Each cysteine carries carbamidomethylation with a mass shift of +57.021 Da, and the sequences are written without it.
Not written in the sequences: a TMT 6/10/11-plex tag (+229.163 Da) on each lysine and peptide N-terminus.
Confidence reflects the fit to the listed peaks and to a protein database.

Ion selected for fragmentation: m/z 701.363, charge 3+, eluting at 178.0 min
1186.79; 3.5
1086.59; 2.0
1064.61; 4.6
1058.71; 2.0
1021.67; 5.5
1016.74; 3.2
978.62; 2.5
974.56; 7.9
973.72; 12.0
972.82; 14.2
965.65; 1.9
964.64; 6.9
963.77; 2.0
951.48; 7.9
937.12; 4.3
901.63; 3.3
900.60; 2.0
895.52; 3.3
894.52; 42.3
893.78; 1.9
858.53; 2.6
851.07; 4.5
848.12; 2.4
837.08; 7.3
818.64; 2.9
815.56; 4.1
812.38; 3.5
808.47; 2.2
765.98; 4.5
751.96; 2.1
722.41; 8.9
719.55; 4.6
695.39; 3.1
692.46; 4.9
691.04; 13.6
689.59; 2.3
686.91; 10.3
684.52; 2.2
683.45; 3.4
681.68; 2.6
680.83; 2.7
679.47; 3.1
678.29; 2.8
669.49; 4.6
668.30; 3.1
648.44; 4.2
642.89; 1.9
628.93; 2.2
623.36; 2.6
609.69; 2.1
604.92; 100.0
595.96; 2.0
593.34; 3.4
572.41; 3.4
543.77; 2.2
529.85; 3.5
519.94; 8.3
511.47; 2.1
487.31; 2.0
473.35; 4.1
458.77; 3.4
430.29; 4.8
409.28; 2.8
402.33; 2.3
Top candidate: AEYEGDGIPTVFVAVAGR + a sodium ion in place of a proton (+21.982 Da) (site open)
Match probability: 90%
Close rivals: -
From protein: Bifunctional phosphoribosylaminoimidazole carboxylase/phosphoribosylaminoimidazole succinocarboxamide synthetase (PAICS, P22234) | Taxon: Homo sapiens | Precursor neutral mass: 2101.067 Da
Peak labels:
1186.79; 3.5 [y12]
1086.59; 2.0 [b8]
1064.61; 4.6 [n/a]
1058.71; 2.0 [n/a]
1021.67; 5.5 [n/a]
1016.74; 3.2 [y10]
978.62; 2.5 [n/a]
974.56; 7.9 [n/a]
973.72; 12.0 [n/a]
972.82; 14.2 [n/a]
965.65; 1.9 [n/a]
964.64; 6.9 [n/a]
963.77; 2.0 [n/a]
951.48; 7.9 [n/a]
937.12; 4.3 [n/a]
901.63; 3.3 [n/a]
900.60; 2.0 [n/a]
895.52; 3.3 [n/a]
894.52; 42.3 [n/a]
893.78; 1.9 [n/a]
858.53; 2.6 [n/a]
851.07; 4.5 [n/a]
848.12; 2.4 [n/a]
837.08; 7.3 [y16++]
818.64; 2.9 [y8]
815.56; 4.1 [n/a]
812.38; 3.5 [n/a]
808.47; 2.2 [n/a]
765.98; 4.5 [n/a]
751.96; 2.1 [n/a]
722.41; 8.9 [b4]
719.55; 4.6 [y7]
695.39; 3.1 [n/a]
692.46; 4.9 [n/a]
691.04; 13.6 [y14++]
689.59; 2.3 [n/a]
686.91; 10.3 [n/a]
684.52; 2.2 [n/a]
683.45; 3.4 [n/a]
681.68; 2.6 [n/a]
680.83; 2.7 [n/a]
679.47; 3.1 [n/a]
678.29; 2.8 [n/a]
669.49; 4.6 [n/a]
668.30; 3.1 [n/a]
648.44; 4.2 [n/a]
642.89; 1.9 [n/a]
628.93; 2.2 [n/a]
623.36; 2.6 [n/a]
609.69; 2.1 [n/a]
604.92; 100.0 [n/a]
595.96; 2.0 [n/a]
593.34; 3.4 [b3]
572.41; 3.4 [y6]
543.77; 2.2 [n/a]
529.85; 3.5 [n/a]
519.94; 8.3 [n/a]
511.47; 2.1 [n/a]
487.31; 2.0 [n/a]
473.35; 4.1 [y5]
458.77; 3.4 [n/a]
430.29; 4.8 [b2]
409.28; 2.8 [n/a]
402.33; 2.3 [n/a]

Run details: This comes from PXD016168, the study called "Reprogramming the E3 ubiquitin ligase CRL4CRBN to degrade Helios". Species of origin: Homo sapiens. Experimental condition: run type: fraction series; strain: Jurkat; material: cells; health: T-cell acute lymphoblastic leukemia cell line; time: 4 hours; tmt channels: vehicle (DMSO) x3, ALV1 1 µM, ALV2 1 µM; fraction: 18. enzyme=trypsin. The peptide ions were fragmented by CID; the mass spectrometer was Orbitrap Fusion Lumos. Low-resolution MS/MS; allow 0.5 m/z on fragment masses.